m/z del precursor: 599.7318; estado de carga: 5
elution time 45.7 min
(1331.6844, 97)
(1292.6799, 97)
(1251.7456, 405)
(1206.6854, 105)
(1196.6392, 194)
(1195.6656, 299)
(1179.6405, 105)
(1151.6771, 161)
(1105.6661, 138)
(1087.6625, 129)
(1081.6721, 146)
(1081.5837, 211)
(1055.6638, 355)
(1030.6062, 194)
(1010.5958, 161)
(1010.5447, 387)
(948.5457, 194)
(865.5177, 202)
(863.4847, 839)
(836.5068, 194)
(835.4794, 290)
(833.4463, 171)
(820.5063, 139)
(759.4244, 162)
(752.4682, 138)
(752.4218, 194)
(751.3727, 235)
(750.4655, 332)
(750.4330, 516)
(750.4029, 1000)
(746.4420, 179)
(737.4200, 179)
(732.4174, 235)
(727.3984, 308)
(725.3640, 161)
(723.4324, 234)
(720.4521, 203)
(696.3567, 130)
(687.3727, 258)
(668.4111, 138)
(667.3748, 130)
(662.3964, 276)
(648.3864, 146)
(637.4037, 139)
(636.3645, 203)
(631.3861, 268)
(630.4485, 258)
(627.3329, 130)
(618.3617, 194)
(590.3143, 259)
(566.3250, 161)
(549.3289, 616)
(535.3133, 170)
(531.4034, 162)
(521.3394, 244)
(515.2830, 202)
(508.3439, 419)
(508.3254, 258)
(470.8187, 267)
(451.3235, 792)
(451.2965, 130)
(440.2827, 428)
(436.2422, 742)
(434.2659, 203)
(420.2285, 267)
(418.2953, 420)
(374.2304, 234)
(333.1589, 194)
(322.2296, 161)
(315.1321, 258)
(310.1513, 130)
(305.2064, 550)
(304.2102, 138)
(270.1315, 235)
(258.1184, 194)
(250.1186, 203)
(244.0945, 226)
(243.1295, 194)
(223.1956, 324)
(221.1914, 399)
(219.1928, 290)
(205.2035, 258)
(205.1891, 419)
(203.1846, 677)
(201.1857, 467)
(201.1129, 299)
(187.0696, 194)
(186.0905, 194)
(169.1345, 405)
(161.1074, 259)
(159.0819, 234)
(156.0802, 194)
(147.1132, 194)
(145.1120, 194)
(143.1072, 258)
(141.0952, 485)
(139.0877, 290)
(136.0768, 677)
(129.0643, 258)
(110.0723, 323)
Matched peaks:
- 136.08: imm Y
- 436.24: b1
- 451.32: y1
- 470.82: y3^2+
- 508.34: y2
- 521.34: a2
- 549.33: b2
- 618.36: b3-H2O
- 636.36: b3
- 746.44: y9-NH3^2+
- 750.40: b4
- 863.48: b5
- 1010.54: b6
- 1055.66: y4
- 1081.58: b7
- 1195.67: b8
Assignment: [iTRAQ8plex]-MLSNLFANYAGADAPVDK[iTRAQ8plex]GK[iTRAQ8plex]
Reliability: 0.99
Monoisotopic mass: 2993.6413 Da
Explained intensity: 27%
Measured neutral mass: 2993.623 Da

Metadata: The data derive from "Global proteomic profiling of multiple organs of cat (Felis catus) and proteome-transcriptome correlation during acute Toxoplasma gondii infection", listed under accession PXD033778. The sample was sourced from Felis catus. The proteins were cleaved with trypsin. The measurements were made on TripleTOF 5600.